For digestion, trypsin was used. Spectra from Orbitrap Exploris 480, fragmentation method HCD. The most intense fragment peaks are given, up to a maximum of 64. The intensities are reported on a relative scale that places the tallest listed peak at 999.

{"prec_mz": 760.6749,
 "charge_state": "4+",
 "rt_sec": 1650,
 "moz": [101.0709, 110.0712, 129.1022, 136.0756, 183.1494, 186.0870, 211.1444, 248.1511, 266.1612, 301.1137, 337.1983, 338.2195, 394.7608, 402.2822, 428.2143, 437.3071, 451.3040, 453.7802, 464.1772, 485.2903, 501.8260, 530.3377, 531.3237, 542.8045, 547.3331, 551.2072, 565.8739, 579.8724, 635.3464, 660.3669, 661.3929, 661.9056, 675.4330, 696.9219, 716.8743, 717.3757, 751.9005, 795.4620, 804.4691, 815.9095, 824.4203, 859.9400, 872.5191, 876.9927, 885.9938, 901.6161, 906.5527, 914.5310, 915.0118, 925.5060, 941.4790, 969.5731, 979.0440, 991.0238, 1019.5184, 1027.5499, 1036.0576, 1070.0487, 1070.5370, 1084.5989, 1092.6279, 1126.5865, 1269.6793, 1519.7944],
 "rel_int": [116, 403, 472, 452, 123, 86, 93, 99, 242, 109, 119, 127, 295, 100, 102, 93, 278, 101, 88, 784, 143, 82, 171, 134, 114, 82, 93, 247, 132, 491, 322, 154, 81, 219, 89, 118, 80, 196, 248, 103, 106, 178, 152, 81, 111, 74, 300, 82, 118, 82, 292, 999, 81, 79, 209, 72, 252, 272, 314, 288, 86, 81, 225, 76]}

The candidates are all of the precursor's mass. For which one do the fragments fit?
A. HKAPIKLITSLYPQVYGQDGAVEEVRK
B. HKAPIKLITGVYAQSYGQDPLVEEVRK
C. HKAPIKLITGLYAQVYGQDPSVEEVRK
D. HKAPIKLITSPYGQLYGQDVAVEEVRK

Option B. Looking at matched b and y ions, we get 16 for A, 33 for B, 18 for C and 16 for D.

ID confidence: 99%
Matched peaks: {"Imm-Q": 101.0709, "Imm-H": 110.0712, "y1-H2O": 129.1022, "Imm-Y": 136.0756, "PI-CO internal": 183.1494, "GQ internal": 186.0870, "PI internal": 211.1444, "b2-H2O": 248.1511, "b2": 266.1612, "GQD internal": 301.1137, "b3": 337.1983, "b6^2": 338.2195, "b7^2": 394.7608, "y3": 402.2822, "b8^2": 451.3040, "YGQD internal": 464.1772, "y8^2": 485.2903, "b9^2": 501.8260, "b10^2": 530.3377, "y4": 531.3237, "y9^2": 542.8045, "b5": 547.3331, "b11^2": 579.8724, "y11^2": 635.3464, "y5": 660.3669, "b6": 675.4330, "b13^2": 696.9219, "y12^2": 716.8743, "y12^2 isotope": 717.3757, "b15-H2O^2": 795.4620, "b15^2": 804.4691, "y14-NH3^2": 815.9095, "y14^2": 824.4203, "y15^2": 859.9400, "y7": 872.5191, "b16-H2O^2": 876.9927, "b16^2": 885.9938, "y25^3": 925.5060, "y16^2": 941.4790, "y8": 969.5731, "y18^2": 1019.5184, "b19-NH3^2": 1027.5499, "b19^2": 1036.0576, "y19^2": 1070.0487, "y9": 1084.5989, "y20^2": 1126.5865, "y11": 1269.6793, "y13": 1519.7944}